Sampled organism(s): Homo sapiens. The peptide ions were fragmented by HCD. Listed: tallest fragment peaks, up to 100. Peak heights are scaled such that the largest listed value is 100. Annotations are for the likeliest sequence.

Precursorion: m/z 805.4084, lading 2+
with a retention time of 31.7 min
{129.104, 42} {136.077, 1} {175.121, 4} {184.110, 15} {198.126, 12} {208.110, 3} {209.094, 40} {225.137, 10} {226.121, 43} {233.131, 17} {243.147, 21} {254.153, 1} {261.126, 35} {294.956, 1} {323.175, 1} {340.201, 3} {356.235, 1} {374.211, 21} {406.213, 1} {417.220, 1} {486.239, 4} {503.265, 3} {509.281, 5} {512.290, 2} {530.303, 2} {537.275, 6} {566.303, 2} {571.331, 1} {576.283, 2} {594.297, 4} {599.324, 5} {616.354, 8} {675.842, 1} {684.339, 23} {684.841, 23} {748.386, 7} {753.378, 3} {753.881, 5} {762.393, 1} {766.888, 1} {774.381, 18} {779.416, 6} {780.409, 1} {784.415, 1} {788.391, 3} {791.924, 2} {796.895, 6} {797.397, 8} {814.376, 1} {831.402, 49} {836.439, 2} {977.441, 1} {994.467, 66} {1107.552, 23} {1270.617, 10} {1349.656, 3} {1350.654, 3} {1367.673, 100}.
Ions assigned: 175.121: y1 +R; 576.283: y5; 774.381: y7 +PT; 831.402: y8 +G; 994.467: y9 +Y; 1107.552: y10 +I; 1270.617: y11 +Y; 1367.673: y12 +P; 684.339: y12^2; 748.386: y13^2 +K; 243.147: b2 +NK; 340.201: b3 +P; 503.265: b4 +Y; 616.354: b5 +I; 779.416: b6 +Y; 836.439: b7 +G; 814.376: y8-NH3; 977.441: y9-NH3; 1349.656: y12-H2O; 1350.654: y12-NH3; 225.137: b2-H2O; 226.121: b2-NH3; 323.175: b3-NH3; 486.239: b4-NH3; 599.324: b5-NH3; 762.393: b6-NH3; 796.895: precursor-NH3^2; 233.131: internal PY-CO; 261.126: internal PY; 374.211: internal PYI; 537.275: internal PYIY; 594.297: internal PYIYG; 136.077: immonium Y; 684.841: y12^2 iso1; 797.397: precursor-NH3^2 iso1
Candidates: {"NKPYIYGPTSQGER": "very high"}
Molecular formula: C71H108N20O23 | Theoretical neutral mass: 1608.7896 Da | Precursor mass error: +7.8 ppm | Share of listed intensity explained: 78% | Bonds covered: 9 of 13 | Taxon: Homo sapiens